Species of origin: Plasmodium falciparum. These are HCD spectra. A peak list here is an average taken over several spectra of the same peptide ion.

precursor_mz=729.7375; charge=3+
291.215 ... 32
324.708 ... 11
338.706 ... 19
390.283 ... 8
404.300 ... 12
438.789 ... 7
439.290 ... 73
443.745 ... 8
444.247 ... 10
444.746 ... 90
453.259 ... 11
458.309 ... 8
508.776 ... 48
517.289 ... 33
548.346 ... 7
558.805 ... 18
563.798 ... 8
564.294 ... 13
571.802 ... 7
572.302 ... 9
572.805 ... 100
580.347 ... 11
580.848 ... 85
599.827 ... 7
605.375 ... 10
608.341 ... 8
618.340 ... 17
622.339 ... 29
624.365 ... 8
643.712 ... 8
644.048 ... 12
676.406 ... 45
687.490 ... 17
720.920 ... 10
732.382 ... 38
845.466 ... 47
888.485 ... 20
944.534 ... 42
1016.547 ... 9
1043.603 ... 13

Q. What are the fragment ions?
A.
338.706: b3++
444.746: b5++
458.309: y4+
508.776: b6++
548.346: b2+
563.798: b7-H2O++
564.294: b7-NH3++
572.805: b7++
618.340: y5+
622.339: b8++
676.406: b3+
732.382: y6+
845.466: y7+
888.485: b5+
944.534: y8+
1016.547: b6+
1043.603: y9+

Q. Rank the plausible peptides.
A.
1) [iTRAQ4plex]-K[iTRAQ4plex]MQPDQQVVINC[Carbamidomethyl]AIVR, very high